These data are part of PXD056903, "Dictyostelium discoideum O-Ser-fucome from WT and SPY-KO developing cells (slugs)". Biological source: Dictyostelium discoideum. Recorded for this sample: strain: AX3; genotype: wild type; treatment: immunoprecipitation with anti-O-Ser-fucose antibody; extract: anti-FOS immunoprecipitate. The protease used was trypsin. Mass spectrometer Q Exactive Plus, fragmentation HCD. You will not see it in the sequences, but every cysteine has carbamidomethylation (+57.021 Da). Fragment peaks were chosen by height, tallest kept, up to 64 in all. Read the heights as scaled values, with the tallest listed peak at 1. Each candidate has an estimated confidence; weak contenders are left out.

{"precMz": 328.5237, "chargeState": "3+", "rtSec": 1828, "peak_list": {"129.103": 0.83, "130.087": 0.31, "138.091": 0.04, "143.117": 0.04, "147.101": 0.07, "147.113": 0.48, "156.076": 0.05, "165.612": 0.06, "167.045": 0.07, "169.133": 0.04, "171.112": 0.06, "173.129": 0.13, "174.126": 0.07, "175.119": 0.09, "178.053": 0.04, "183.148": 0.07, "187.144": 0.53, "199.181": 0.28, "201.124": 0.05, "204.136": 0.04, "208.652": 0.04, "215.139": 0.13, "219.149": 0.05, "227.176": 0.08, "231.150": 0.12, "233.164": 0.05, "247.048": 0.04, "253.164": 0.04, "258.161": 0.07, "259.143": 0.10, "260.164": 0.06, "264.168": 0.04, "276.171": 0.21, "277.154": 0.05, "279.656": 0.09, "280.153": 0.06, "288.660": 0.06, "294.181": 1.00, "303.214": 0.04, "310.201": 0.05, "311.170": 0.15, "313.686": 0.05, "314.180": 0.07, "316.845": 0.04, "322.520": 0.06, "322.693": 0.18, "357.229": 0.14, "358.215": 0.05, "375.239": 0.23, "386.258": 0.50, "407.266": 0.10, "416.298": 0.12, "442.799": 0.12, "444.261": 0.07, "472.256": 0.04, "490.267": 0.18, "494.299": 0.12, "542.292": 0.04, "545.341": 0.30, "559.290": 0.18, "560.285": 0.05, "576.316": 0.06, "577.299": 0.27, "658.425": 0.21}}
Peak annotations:
ion	m/z
y1 +K	147.113
y2 +F	294.181
y3 +I	407.266
y3^2+	204.136
y4 +S	494.299
b2 +KF	276.171
b3 +V	375.239
b4 +D	490.267
b5 +S	577.299
y1-H2O	129.103
y1-NH3	130.087
y2-NH3	277.154
b2-H2O	258.161
b2-NH3	259.143
b3-H2O	357.229
b3-NH3	358.215
b4-H2O	472.256
b5-H2O	559.290
precursor-H2O^3+	322.520
Call: KFVDSIFK
Estimated probability: 99%
Other possibilities: nothing close
Mods: none
Elemental formula: C48H74N10O12
Error: +0.5 ppm
Intensity explained: 49%
Bonds covered: 6 of 7
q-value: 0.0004
Protein: Calcium-binding protein 4a (cbpD1, Q54RF4)
Observed mass: 982.549 Da